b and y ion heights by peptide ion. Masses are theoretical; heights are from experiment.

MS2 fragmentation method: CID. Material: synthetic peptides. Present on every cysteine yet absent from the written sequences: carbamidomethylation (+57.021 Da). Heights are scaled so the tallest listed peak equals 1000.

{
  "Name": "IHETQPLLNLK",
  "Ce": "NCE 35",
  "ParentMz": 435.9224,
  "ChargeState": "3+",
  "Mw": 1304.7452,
  "m_z": [126.08, 130.60, 147.11, 187.62, 190.60, 241.12, 300.71, 353.68, 374.24, 380.19, 413.26, 466.76, 481.24, 487.32, 528.31, 580.33, 596.84, 600.41, 609.30, 697.46, 706.35, 819.44, 825.52, 932.52, 1046.56],
  "RelativeIntensity": [1, 3, 6, 5, 1, 17, 3, 397, 85, 28, 7, 44, 87, 695, 7, 12, 11, 98, 738, 1000, 13, 7, 1, 1, 1],
  "label": ["b2++", "y2++", "y1", "y3++", "b3++", "b4++", "y5++", "b6++", "y3", "b3", "y7++", "b8++", "b4", "y4", "y9++", "b10++", "y10++", "y5", "b5", "y6", "b6", "b7", "y7", "b8", "b9"]
}

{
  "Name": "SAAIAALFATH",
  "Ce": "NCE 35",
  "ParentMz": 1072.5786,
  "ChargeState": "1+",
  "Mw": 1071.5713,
  "m_z": [328.16, 343.20, 414.23, 475.23, 485.27, 588.31, 598.36, 659.35, 730.39, 745.42, 816.46, 843.47, 914.51, 917.51, 985.55],
  "RelativeIntensity": [16, 24, 106, 623, 477, 385, 583, 640, 677, 853, 949, 315, 313, 1000, 80],
  "label": ["y3", "b4", "b5", "y4", "b6", "y5", "b7", "y6", "y7", "b8", "b9", "y8", "y9", "b10", "y10"]
}

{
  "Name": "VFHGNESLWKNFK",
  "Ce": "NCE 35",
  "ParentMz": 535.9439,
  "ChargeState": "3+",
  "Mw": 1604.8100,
  "m_z": [221.12, 247.14, 268.66, 278.14, 294.18, 342.66, 361.70, 384.20, 386.17, 408.22, 418.24, 441.22, 442.72, 461.76, 526.28, 555.27, 583.30, 611.81, 656.83, 680.34, 684.31, 722.40, 730.36, 753.88, 771.34, 835.48, 884.43, 922.51, 1070.51, 1165.60],
  "RelativeIntensity": [2, 40, 3, 2, 4, 10, 38, 112, 19, 39, 32, 17, 18, 189, 114, 8, 20, 527, 24, 1000, 74, 129, 58, 81, 39, 14, 48, 11, 8, 2],
  "label": ["b4++", "b2", "y4++", "b5++", "y2", "b6++", "y5++", "b3", "b7++", "y3", "y6++", "b4", "b8++", "y7++", "y8++", "b5", "y9++", "y10++", "b11++", "y11++", "b6", "y5", "b12++", "y12++", "b7", "y6", "b8", "y7", "b9", "y9"]
}

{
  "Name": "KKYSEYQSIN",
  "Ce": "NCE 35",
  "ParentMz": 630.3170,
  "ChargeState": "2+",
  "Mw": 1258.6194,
  "m_z": [246.14, 257.20, 333.18, 400.20, 420.26, 461.24, 464.23, 507.29, 507.75, 564.29, 566.27, 624.30, 636.34, 753.34, 799.40, 840.37, 927.46, 1003.44, 1014.49, 1127.57, 1131.53],
  "RelativeIntensity": [19, 51, 35, 31, 56, 43, 96, 179, 179, 1000, 60, 43, 81, 13, 198, 37, 381, 40, 135, 112, 116],
  "label": ["y2", "b2", "y3", "b6++", "b3", "y4", "b7++", "b4", "b8++", "b9++", "y9++", "y5", "b5", "y6", "b6", "y7", "b7", "y8", "b8", "b9", "y9"]
}

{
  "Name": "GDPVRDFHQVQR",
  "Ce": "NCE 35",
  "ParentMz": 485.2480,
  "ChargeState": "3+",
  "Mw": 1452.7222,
  "m_z": [152.09, 173.06, 175.12, 263.14, 265.66, 270.11, 303.18, 320.66, 334.19, 369.18, 394.19, 402.25, 407.72, 462.72, 465.23, 525.28, 526.75, 530.30, 543.28, 576.28, 592.82, 640.30, 640.31, 641.34, 667.36, 698.86, 787.37, 814.43, 924.43, 929.46, 1052.49, 1151.56],
  "RelativeIntensity": [1, 19, 20, 1, 17, 8, 35, 2, 97, 6, 10, 121, 1000, 150, 14, 8, 102, 294, 28, 39, 14, 630, 630, 599, 11, 4, 28, 5, 17, 1, 1, 1],
  "label": ["y2++", "b2", "y1", "b5++", "y4++", "b3", "y2", "b6++", "y5++", "b4", "b7++", "y3", "y6++", "b8++", "y7++", "b5", "b9++", "y4", "y8++", "b10++", "y9++", "b6", "b11++", "y10++", "y5", "y11++", "b7", "y6", "b8", "y7", "b9", "b10"]
}

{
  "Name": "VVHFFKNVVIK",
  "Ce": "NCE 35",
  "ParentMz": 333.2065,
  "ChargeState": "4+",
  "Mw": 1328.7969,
  "m_z": [130.60, 147.11, 168.61, 180.14, 199.14, 229.67, 234.16, 242.14, 253.48, 260.20, 283.18, 286.69, 291.50, 315.67, 324.52, 336.20, 350.74, 357.54, 359.27, 379.72, 410.92, 424.27, 436.74, 458.33, 483.27, 486.28, 497.81, 535.81, 566.34, 572.38, 592.35, 630.34, 700.47, 758.43, 872.48, 971.55],
  "RelativeIntensity": [14, 27, 7, 5, 6, 4, 1, 25, 1, 131, 1, 5, 2, 119, 21, 8, 9, 31, 44, 8, 1000, 40, 14, 8, 2, 70, 42, 16, 11, 7, 1, 5, 1, 1, 1, 1],
  "label": ["y2++", "y1", "b3++", "y3++", "b2", "y4++", "y6+++", "b4++", "b6+++", "y2", "y7+++", "y5++", "b7+++", "b5++", "b8+++", "b3", "y6++", "b9+++", "y3", "b6++", "y10+++", "y7++", "b7++", "y4", "b4", "b8++", "y8++", "b9++", "y9++", "y5", "b10++", "b5", "y6", "b6", "b7", "b8"]
}

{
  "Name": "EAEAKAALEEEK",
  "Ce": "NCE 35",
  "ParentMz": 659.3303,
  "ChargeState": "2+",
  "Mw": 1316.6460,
  "m_z": [201.09, 276.16, 330.13, 401.17, 405.20, 459.25, 494.77, 521.76, 529.26, 534.24, 559.29, 586.28, 594.81, 600.30, 647.32, 671.34, 718.36, 784.42, 789.40, 913.46, 917.49, 988.53, 1042.51, 1117.57, 1171.55, 1188.61],
  "RelativeIntensity": [80, 254, 95, 44, 109, 60, 413, 7, 81, 113, 190, 20, 541, 140, 250, 78, 452, 93, 1000, 115, 334, 400, 320, 88, 177, 5],
  "label": ["b2", "y2", "b3", "b4", "y3", "y8++", "y9++", "b10++", "b5", "y4", "y10++", "b11++", "y11++", "b6", "y5", "b7", "y6", "b8", "y7", "b9", "y8", "y9", "b10", "y10", "b11", "y11"]
}

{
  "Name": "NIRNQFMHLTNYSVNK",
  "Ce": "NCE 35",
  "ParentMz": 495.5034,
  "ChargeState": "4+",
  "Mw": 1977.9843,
  "m_z": [147.11, 180.62, 192.62, 224.13, 228.13, 249.64, 261.16, 305.66, 313.67, 347.84, 359.19, 360.22, 362.68, 384.24, 385.53, 387.21, 413.21, 419.22, 447.26, 457.23, 469.75, 494.58, 511.59, 521.26, 532.59, 538.28, 540.60, 577.80, 584.63, 603.80, 610.32, 611.63, 622.32, 626.34, 628.32, 677.33, 685.34, 724.36, 741.36, 766.88, 773.41, 798.39, 810.39, 825.41, 876.44, 904.45, 932.98, 938.49, 1041.50, 1075.55],
  "RelativeIntensity": [7, 6, 4, 30, 65, 10, 45, 91, 65, 10, 8, 273, 28, 9, 13, 41, 67, 55, 518, 93, 31, 1, 57, 46, 16, 13, 122, 14, 800, 142, 100, 52, 121, 609, 124, 292, 1000, 25, 6, 261, 5, 11, 20, 36, 2, 3, 1, 3, 1, 1],
  "label": ["y1", "y3++", "b3++", "y4++", "b2", "b4++", "y2", "y5++", "b5++", "b8+++", "y9+++", "y3", "y6++", "b3", "b9+++", "b6++", "y7++", "b10+++", "y4", "b11+++", "y8++", "y12+++", "b12+++", "b8++", "y13+++", "y9++", "b13+++", "b9++", "y14+++", "y10++", "y5", "b15+++", "y15+++", "b5", "b10++", "y11++", "b11++", "y6", "y12++", "b12++", "b6", "y13++", "b13++", "y7", "y14++", "b7", "y15++", "y8", "b8", "y9"]
}

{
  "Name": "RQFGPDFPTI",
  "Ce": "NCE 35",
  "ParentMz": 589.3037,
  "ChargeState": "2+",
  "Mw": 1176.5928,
  "m_z": [233.15, 285.17, 330.20, 424.71, 432.24, 473.23, 477.27, 489.26, 523.76, 592.30, 689.35, 701.34, 746.37, 848.40, 893.44, 945.46, 1021.50, 1046.51],
  "RelativeIntensity": [37, 49, 550, 56, 68, 219, 140, 73, 529, 1, 46, 195, 59, 1000, 50, 2, 1, 51],
  "label": ["y2", "b2", "y3", "b7++", "b3", "b8++", "y4", "b4", "b9++", "y5", "y6", "b6", "y7", "b7", "y8", "b8", "y9", "b9"]
}